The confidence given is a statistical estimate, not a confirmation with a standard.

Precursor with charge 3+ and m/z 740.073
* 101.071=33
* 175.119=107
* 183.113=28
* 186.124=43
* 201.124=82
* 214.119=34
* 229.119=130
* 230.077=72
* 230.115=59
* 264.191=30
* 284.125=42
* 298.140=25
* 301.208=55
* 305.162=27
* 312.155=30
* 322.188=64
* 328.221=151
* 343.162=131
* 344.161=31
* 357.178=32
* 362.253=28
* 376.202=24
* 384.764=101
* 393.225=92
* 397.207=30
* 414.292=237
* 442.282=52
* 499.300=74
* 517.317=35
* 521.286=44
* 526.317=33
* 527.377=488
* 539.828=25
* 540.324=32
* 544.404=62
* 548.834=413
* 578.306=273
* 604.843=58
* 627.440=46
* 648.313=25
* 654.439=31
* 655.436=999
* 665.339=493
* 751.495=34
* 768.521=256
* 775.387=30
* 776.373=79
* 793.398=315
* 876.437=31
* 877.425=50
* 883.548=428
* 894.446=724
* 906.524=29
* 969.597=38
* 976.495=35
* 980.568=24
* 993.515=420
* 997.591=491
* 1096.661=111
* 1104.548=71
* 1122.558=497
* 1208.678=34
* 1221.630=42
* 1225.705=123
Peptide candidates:
- [TMT6plex]-ALLQLDNVEVTQSGQAFR [99%]
Mods: a TMT 6/10/11-plex tag on the N-terminus | Formula: C94[13C]4H161N26[15N]O31 | Bonds covered: 17 of 17 | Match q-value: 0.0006 | From protein: Fibrocystin-L (CHLRE_07g340450v5, A0A2K3DKH4) | Species: Chlamydomonas reinhardtii | Precursor neutral mass: 2217.197 Da | Order taken from the database: none
Ions assigned:
655.436,b4
894.446,y8
1122.558,y10
665.339,y6
997.591,b7
527.377,b3
883.548,b6
993.515,y9
793.398,y7
578.306,y5
768.521,b5
414.292,b2
343.162,int LDN
229.119,int LD
1225.705,b9
1096.661,b8
175.119,y1
393.225,y3
201.124,int VT
776.373,y7-NH3
230.077,int DN
1104.548,y10-H2O
322.188,y2
230.115,int TQ
301.208,b1
877.425,y8-NH3
627.440,a4
521.286,y4
186.124,int NV-CO
1221.630,y11
969.597,a7
976.495,y9-NH3
1208.678,b9-NH3
751.495,b5-NH3
214.119,int NV
101.071,imm(Q)
357.178,int QLD
344.161,int SGQA
876.437,y8-H2O
775.387,y7-H2O
397.207,y7++
183.113,int VT-H2O
305.162,y2-NH3
648.313,y6-NH3
980.568,b7-NH3
376.202,y3-NH3

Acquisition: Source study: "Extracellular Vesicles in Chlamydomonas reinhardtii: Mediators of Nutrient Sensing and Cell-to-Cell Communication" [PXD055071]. Species: Chlamydomonas reinhardtii. Conditions of this sample: material: extracellular vesicles from culture medium. The digestion used trypsin. Spectra were recorded on Orbitrap Fusion using HCD fragmentation.